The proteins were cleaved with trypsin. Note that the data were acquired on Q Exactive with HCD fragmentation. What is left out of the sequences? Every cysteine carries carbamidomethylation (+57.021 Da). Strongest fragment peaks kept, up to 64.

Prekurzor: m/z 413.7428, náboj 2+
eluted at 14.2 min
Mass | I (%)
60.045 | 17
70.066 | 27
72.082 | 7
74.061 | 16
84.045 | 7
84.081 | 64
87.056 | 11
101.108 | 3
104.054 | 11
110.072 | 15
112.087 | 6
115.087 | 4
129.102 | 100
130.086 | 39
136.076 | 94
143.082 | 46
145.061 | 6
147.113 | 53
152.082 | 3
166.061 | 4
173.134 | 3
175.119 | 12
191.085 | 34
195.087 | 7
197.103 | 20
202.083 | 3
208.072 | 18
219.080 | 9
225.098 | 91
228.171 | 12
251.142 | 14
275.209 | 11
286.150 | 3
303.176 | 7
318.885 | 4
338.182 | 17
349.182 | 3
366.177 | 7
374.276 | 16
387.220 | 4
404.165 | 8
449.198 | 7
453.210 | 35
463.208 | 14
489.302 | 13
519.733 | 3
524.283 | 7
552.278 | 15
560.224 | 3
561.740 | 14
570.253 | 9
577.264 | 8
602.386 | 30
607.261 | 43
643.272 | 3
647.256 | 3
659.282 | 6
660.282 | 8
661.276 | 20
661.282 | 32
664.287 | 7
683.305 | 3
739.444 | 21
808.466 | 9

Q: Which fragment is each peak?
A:
147.113  y1 +K
275.209  y2 +K
374.276  y3 +V
489.302  y4 +D
602.386  y5 +L
739.444  y6 +H
225.098  b2 +SH
338.182  b3 +L
453.210  b4 +D
552.278  b5 +V
129.102  y1-H2O
130.086  y1-NH3
60.045  a1
197.103  a2
524.283  a5
366.177  internal HLD
72.082  Imm-V
84.081  Imm-K-NH3
101.108  Imm-K
110.072  Imm-H

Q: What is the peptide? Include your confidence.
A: SHLDVKK (confidence 99%)

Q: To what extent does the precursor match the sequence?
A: Error +0.2 ppm vs. calculated m/z 413.7427.